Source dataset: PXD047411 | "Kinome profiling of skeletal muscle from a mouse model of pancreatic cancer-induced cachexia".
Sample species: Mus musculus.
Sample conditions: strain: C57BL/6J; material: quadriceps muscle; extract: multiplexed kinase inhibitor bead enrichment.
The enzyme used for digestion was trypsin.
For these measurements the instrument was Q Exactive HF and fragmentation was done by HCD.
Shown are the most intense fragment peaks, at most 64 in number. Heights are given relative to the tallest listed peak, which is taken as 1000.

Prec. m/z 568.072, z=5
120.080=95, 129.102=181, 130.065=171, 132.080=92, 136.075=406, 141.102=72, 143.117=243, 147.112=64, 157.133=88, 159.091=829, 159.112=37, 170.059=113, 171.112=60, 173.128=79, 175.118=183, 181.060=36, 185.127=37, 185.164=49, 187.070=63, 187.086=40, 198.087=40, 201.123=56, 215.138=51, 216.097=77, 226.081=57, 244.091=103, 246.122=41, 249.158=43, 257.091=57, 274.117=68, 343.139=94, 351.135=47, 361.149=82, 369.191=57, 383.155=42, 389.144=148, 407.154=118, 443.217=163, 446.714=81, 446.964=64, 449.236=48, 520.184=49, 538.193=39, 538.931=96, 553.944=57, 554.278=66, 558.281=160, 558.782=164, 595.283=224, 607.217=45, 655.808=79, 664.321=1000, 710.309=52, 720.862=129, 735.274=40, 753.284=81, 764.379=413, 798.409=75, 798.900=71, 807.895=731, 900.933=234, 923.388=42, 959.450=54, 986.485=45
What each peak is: 664.32: y10 2+, 159.09: imm W, 807.90: y13 2+, 764.38: y12 2+, 136.08: imm Y, 143.12: LG-CO internal, 900.93: y14 2+, 595.28: PDRPE internal, 175.12: y1, 558.78: y8 2+ isotope, 443.22: y10 3+, 558.28: y8 2+, 389.14: b3-H2O, 720.86: y11 2+, 407.15: b3, 244.09: b2, 538.93: y13 3+, 120.08: imm F, 343.14: WSS-H2O internal, 361.15: WSS internal, 753.28: b6, 173.13: SI-CO internal, 655.81: y10-NH3 2+, 216.10: a2, 274.12: WS internal, 171.11: LG internal, 226.08: b2-H2O, 201.12: SI internal, 959.45: y7, 520.18: b4-H2O, 449.24: y3, 607.22: b5-H2O, 923.39: b8, 246.12: WS-CO internal, 735.27: b6-H2O, 538.19: b4
Best hit: ENYMSQLGIWSSIPDRPEHFHHR
Certainty: 0.99
Other candidates: none in contention
Elemental formula: C126H182N38O36S; Bonds covered: 14 of 22; From protein: Nebulin (Neb, A0A571BF58); Protein's organism: Mus musculus; Residues the ladder does not order: E1-N2, S5-Q6, L7-G8, P14-D15, P17-F20